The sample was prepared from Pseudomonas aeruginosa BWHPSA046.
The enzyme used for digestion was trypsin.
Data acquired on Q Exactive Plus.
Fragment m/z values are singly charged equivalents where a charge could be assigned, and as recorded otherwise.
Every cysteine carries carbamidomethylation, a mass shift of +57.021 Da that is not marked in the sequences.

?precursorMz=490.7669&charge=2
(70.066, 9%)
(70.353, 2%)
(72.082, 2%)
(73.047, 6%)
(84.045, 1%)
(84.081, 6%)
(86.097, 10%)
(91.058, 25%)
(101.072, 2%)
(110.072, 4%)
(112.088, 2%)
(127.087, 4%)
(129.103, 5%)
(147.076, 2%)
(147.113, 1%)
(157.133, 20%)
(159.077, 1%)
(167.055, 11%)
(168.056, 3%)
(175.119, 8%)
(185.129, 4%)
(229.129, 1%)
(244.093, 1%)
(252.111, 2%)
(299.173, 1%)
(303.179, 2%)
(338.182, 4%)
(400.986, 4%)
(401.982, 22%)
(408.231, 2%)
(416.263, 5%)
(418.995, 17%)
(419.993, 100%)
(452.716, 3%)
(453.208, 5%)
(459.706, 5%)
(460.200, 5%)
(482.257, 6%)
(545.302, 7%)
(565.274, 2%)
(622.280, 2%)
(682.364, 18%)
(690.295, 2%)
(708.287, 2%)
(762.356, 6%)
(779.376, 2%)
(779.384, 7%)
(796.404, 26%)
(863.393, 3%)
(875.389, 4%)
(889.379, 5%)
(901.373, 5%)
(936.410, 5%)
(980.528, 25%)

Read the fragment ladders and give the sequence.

The 2+ precursor at m/z 490.7669 corresponds to a neutral mass of 979.519 Da.

From a start of water plus a proton (19.018), the y ions read from the C-terminal end:
y1 175.119: +156.101 = R
y2 303.179: +128.060 = Q
y3 416.263: +113.084 = L/I
y4 545.302: +129.039 = E
y5 682.364: +137.062 = H
y6 796.404: +114.040 = N
The whole peptide (MH+) lies 184.12 above the last y ion, matching maybe A + L/I; order not shown

In the b series, reading runs from the N-terminus and begins at a proton (1.007):
b2 185.129: +184.122 = maybe A + L/I; order not shown
b3 299.173: +114.044 = N
b5 565.274: +266.101 = maybe E + H; order not shown
Mass difference, last b ion to MH+ minus H2O: 397.24 = residues left unassigned

Result: (184.122 Da)NHELQR, incomplete where a mass is shown. L stands for leucine or isoleucine, which have the same mass.

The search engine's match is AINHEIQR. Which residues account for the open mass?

AI accounts for the 184.122 gap (calc. 184.121).
Calculated mass 979.520 Da; observed 979.519 Da.

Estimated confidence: firm, 99%
Fragment matches: 796.40 y6, 980.53 parent, 157.13 a2, 682.36 y5, 86.10 L/I immonium, 175.12 y1, 545.30 y4, 482.26 parent-NH3 2+, 416.26 y3, 185.13 b2, 110.07 H immonium, 112.09 R-NH3 immonium, 779.38 y6-NH3, 303.18 y2, 565.27 b5, 101.07 Q immonium, 84.05 E-H2O immonium, 299.17 b3